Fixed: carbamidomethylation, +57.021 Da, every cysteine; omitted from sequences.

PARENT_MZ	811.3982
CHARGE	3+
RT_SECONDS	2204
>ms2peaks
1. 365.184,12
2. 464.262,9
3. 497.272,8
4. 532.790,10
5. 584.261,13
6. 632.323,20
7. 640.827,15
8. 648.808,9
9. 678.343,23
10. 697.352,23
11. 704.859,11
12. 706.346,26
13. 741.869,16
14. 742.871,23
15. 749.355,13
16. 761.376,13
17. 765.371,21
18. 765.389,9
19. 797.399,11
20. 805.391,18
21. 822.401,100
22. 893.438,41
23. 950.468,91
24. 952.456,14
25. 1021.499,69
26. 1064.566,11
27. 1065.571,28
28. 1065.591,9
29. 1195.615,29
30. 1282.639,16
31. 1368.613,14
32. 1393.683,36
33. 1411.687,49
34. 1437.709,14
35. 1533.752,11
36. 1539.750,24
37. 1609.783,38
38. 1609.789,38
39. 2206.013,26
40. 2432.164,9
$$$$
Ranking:
1) LISGEHVGSLAMSEAGAGSDVVSMK	99%
Calculated mass: 2431.1723 Da
Error: +0.2 ppm
Backbone bonds with an ion: 12 of 24
Protein: Isovaleryl-CoA dehydrogenase, mitochondrial (CCNA_02254, A0A0H3C9D3)
Species: Caulobacter vibrioides
Precursor neutral mass: 2431.173 Da
Interpreted peaks: 822.401 y8 | 950.468 y10 | 1021.499 y11 | 1411.687 b14 | 893.438 y9 | 1393.683 b14-H2O | 1195.615 b12 | 706.346 b14^2 | 2206.013 y23 | 1539.750 b16 | 697.352 b14-H2O^2 | 678.343 y6 | 805.391 p-H2O^3 | 741.869 b15^2 | 1282.639 b13 | 1368.613 y14 | 761.376 b16-H2O^2 | 365.184 y3 | 1064.566 b11 | 532.790 b11^2 | 765.389 y7 | 2432.164 p | 497.272 b10^2

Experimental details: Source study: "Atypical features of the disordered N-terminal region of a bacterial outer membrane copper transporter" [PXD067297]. The sample derives from Caulobacter vibrioides NA1000. Digestion of the proteins employed trypsin. Mass spectrometer: timsTOF Pro.